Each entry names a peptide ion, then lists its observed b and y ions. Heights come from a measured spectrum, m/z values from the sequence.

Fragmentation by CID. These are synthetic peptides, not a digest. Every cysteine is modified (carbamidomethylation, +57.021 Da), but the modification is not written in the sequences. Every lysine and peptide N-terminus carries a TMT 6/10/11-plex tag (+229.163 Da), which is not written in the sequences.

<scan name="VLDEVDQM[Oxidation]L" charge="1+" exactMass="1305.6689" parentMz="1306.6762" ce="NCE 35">
<mass_to_charge>442.323 557.350 686.392 785.461 900.488 978.445 1028.546 1175.582</mass_to_charge>
<i>4 33 18 23 100 3 41 28</i>
<label>"b2" "b3" "b4" "b5" "b6" "y8" "b7" "b8"</label>
</scan>

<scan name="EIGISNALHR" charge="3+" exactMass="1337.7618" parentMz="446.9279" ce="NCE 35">
<mass_to_charge>156.593 175.119 213.135 248.653 305.675 312.178 349.191 359.213 405.733 425.262 434.243 472.297 490.785 496.299 529.318 582.832 610.342 642.402 697.374 729.434 843.477 914.514 1027.599</mass_to_charge>
<i>5 23 5 23 14 45 58 7 6 82 17 11 12 43 100 43 34 73 31 16 8 7 4</i>
<label>"y2^2+" "y1" "y3^2+" "y4^2+" "y5^2+" "y2" "y6^2+" "b1" "y7^2+" "y3" "y8^2+" "b2" "y9^2+" "y4" "b3" "b9^2+" "y5" "b4" "y6" "b5" "b6" "b7" "b8"</label>
</scan>

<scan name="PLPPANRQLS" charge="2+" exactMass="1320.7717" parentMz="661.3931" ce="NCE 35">
<mass_to_charge>327.223 344.690 440.307 441.743 488.301 503.294 537.360 552.330 608.872 617.337 634.413 688.374 705.450 785.426 819.493 882.479 975.594 995.563 1103.652</mass_to_charge>
<i>2 2 65 13 20 2 4 21 43 5 2 2 5 8 5 100 1 6 1</i>
<label>"b1" "y6^2+" "b2" "y8^2+" "b7^2+" "y4" "b3" "b8^2+" "b9^2+" "y5" "b4" "y6" "b5" "y7" "b6" "y8" "b7" "y9" "b8"</label>
</scan>

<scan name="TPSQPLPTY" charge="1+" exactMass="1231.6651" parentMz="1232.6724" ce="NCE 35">
<mass_to_charge>380.182 493.266 515.303 590.318 643.361 718.377 740.414 853.498 902.462 950.551 1051.599</mass_to_charge>
<i>7 1 6 14 59 2 11 100 38 2 24</i>
<label>"y3" "y4" "b3" "y5" "b4" "y6" "b5" "b6" "y8" "b7" "b8"</label>
</scan>

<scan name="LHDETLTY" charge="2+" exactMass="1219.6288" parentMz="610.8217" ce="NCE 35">
<mass_to_charge>182.081 283.129 362.695 396.213 413.219 469.761 480.313 497.261 520.285 595.340 724.383 825.430 938.514 1039.562</mass_to_charge>
<i>2 35 7 2 43 40 7 13 100 7 13 16 60 2</i>
<label>"y1" "y2" "b4^2+" "y3" "b5^2+" "b6^2+" "b2" "y4" "b7^2+" "b3" "b4" "b5" "b6" "b7"</label>
</scan>

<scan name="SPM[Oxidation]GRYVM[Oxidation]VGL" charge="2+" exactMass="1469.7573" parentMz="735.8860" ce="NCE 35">
<mass_to_charge>288.192 317.202 387.710 414.255 435.227 455.744 469.242 518.776 529.262 534.296 561.290 577.788 592.294 618.312 641.828 670.339 697.359 774.413 853.460 910.482 937.476 1036.545 1057.517 1154.570 1183.580 1282.649</mass_to_charge>
<i>6 93 7 2 7 23 9 22 5 3 28 38 70 5 79 100 27 8 3 11 5 18 2 67 5 2</i>
<label>"y3" "b1" "b5^2+" "b2" "y4" "y8^2+" "b6^2+" "b7^2+" "y9^2+" "y5" "b3" "y10^2+" "b8^2+" "b4" "b9^2+" "b10^2+" "y6" "b5" "y7" "y8" "b6" "b7" "y9" "y10" "b8" "b9"</label>
</scan>

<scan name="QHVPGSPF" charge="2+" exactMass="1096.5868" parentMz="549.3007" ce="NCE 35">
<mass_to_charge>263.139 350.171 358.229 370.690 374.719 407.193 418.235 466.761 495.288 504.245 594.356 603.314 691.409 748.430 835.462</mass_to_charge>
<i>35 3 3 1 2 2 8 4 15 77 100 5 1 4 30</i>
<label>"y2" "y3" "b1" "y7^2+" "b5^2+" "y4" "b6^2+" "b7^2+" "b2" "y5" "b3" "y6" "b4" "b5" "b6"</label>
</scan>

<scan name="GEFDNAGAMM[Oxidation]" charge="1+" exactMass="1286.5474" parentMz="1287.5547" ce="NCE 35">
<mass_to_charge>416.234 563.303 678.330 792.373 863.410 872.328 920.431 991.468 1122.509</mass_to_charge>
<i>5 6 87 23 33 1 21 65 100</i>
<label>"b2" "b3" "b4" "b5" "b6" "y8" "b7" "b8" "b9"</label>
</scan>

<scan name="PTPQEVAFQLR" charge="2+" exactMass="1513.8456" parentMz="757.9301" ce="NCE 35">
<mass_to_charge>288.203 327.223 416.262 428.271 525.323 544.298 563.330 634.367 653.382 733.436 782.425 862.478 881.493 952.530 990.537 1087.589 1099.599 1188.637 1227.657 1340.741</mass_to_charge>
<i>3 2 3 37 1 3 6 12 13 35 44 8 26 35 5 100 17 11 17 18</i>
<label>"y2" "b1" "y3" "b2" "b3" "y9^2+" "y4" "y5" "b4" "y6" "b5" "y7" "b6" "b7" "y8" "y9" "b8" "y10" "b9" "b10"</label>
</scan>

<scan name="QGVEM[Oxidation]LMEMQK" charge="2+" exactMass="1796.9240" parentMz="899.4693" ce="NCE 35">
<mass_to_charge>358.229 376.276 415.250 448.233 504.334 514.319 635.375 642.814 643.361 764.417 790.397 903.481 1008.542 1034.521 1155.577 1163.564 1284.620 1294.604 1383.688 1422.663 1440.710</mass_to_charge>
<i>42 57 29 1 33 48 100 4 79 55 33 7 40 22 26 34 22 16 4 23 32</i>
<label>"b1" "y1" "b2" "y5^2+" "y2" "b3" "y3" "y8^2+" "b4" "y4" "b5" "b6" "y6" "b7" "y7" "b8" "y8" "b9" "y9" "b10" "y10"</label>
</scan>

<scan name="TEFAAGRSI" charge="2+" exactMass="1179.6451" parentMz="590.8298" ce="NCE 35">
<mass_to_charge>219.134 287.669 331.218 375.235 425.725 432.257 460.260 481.766 503.294 525.282 574.331 607.329 678.366 721.399 749.403 806.425 850.442 962.526</mass_to_charge>
<i>10 6 19 4 2 23 78 100 23 74 39 23 60 69 61 30 32 1</i>
<label>"y2" "y6^2+" "b1" "y3" "y8^2+" "y4" "b2" "b7^2+" "y5" "b8^2+" "y6" "b3" "b4" "y7" "b5" "b6" "y8" "b7"</label>
</scan>

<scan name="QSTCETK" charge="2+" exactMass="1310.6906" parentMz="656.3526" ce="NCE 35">
<mass_to_charge>358.229 376.276 434.226 445.261 477.323 546.308 606.366 706.339 766.397 835.382 867.444 936.429 954.476</mass_to_charge>
<i>38 19 1 22 51 21 20 10 38 44 34 25 100</i>
<label>"b1" "y1" "y5^2+" "b2" "y2" "b3" "y3" "b4" "y4" "b5" "y5" "b6" "y6"</label>
</scan>

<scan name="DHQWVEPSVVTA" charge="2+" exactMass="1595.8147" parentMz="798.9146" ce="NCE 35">
<mass_to_charge>345.197 482.256 512.756 561.282 573.324 604.799 610.315 626.820 654.333 702.367 703.867 754.391 895.462 987.515 1024.505 1208.590 1252.632 1307.658 1406.727</mass_to_charge>
<i>4 2 10 7 19 10 7 2 40 6 100 44 27 3 62 2 2 3 1</i>
<label>"b1" "b2" "b6^2+" "b7^2+" "y6" "b8^2+" "b3" "y11^2+" "b9^2+" "y7" "b10^2+" "b11^2+" "b5" "y9" "b6" "b8" "y11" "b9" "b10"</label>
</scan>

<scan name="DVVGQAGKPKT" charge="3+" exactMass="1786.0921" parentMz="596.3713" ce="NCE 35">
<mass_to_charge>345.197 444.266 466.321 477.323 494.831 530.350 543.334 574.376 600.355 607.369 622.890 672.424 721.958 728.414 799.451 856.473 931.634 988.656 1059.693 1213.730</mass_to_charge>
<i>27 27 18 6 15 27 33 100 3 73 42 45 39 12 15 6 3 6 6 3</i>
<label>"b1" "b2" "y4^2+" "y2" "y5^2+" "y6^2+" "b3" "y3" "b4" "b8^2+" "y8^2+" "y9^2+" "y10^2+" "b5" "b6" "b7" "y4" "y5" "y6" "b8"</label>
</scan>